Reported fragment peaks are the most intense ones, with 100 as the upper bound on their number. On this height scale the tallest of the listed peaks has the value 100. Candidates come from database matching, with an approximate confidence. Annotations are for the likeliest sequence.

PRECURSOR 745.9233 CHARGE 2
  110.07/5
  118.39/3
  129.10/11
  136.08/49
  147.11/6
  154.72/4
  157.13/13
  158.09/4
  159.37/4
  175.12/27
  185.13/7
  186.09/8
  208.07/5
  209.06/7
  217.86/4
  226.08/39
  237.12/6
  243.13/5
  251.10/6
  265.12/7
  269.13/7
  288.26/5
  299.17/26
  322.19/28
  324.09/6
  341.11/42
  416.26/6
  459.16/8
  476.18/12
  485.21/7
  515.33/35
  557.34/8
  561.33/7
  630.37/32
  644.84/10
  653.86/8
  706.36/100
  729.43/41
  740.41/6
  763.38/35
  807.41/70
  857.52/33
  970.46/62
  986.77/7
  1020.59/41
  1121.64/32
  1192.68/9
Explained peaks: 136.08 imm(Y), 729.43 y6, 1020.59 y8, 515.33 y4, 857.52 y7, 630.37 y5, 1121.64 y9, 175.12 y1, 299.17 b3, 157.13 a2, 1192.68 y10, 186.09 internal NA, 653.86 y11(2+), 561.33 y9(2+), 185.13 b2, 265.12 internal TY, 416.26 y3, 237.12 internal TY-28, 158.09 y1-17
ID: AINATYKVDVIQR
Confidence: 99%
Modifications: none | Calculated monoisotopic mass: 1489.8253 Da | Mass error: +4.5 ppm | Bonds covered: 10 of 12 | Neutral mass: 1489.832 Da | Residues whose order the peaks leave open: A1-I2, I11-Q12

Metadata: Organism: Homo sapiens. Fragmentation was carried out by HCD.